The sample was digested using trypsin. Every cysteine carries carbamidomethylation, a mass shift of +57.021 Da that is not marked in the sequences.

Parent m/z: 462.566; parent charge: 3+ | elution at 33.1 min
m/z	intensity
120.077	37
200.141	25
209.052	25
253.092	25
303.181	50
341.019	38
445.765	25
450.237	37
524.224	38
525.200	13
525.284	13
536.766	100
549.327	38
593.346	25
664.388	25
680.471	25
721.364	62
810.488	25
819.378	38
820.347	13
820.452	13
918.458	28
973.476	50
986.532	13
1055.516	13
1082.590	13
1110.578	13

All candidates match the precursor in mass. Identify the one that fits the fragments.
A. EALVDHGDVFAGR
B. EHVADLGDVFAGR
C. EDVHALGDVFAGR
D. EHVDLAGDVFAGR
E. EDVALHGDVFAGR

(A)
Count of matched b and y ions: 6 for A, 4 for B, 4 for C, 4 for D and 4 for E.

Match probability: 99%
Peak identities: {"y3": 303.18, "y4": 450.24, "y5": 549.33, "y7": 721.36, "y9": 973.48, "y10^2": 536.77, "y10-NH3": 1055.52, "b8-H2O": 819.38, "b9-H2O": 918.46, "internal DH": 253.09}